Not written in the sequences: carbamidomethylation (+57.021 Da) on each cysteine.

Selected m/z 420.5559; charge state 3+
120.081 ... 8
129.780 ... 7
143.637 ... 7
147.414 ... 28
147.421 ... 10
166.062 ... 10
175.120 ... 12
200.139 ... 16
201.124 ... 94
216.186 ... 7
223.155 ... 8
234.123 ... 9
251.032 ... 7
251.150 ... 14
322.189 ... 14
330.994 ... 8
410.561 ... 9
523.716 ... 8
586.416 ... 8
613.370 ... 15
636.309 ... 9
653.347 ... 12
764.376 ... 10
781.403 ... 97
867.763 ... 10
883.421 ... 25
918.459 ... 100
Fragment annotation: y1 +R at 175.12; y2 +F at 322.19; y4 +W[Dioxidation]I at 653.35; y5 +Q at 781.40; y6 +H at 918.46; y5-NH3 at 764.38; a2 at 201.12; int(IH-CO) at 223.16; int(IH) at 251.15; immonium F at 120.08
Top hit: DLIHQW[Dioxidation]IFR
Reliability: 90%
Modifications: dioxidation on W6
Mass error: +0.0 ppm
Bonds covered: 5 of 8
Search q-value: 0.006
From protein: non-specific serine/threonine protein kinase (LOC113492874, A0A7E5VDN2)
Location: 262-270
Order not fixed by the main ion series: D1-I3, W6-I7

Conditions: The study covers Spodoptera frugiperda and Trichoplusia ni. Enzyme used for proteolysis: trypsin. Note that fragments of known charge are reported as if singly charged.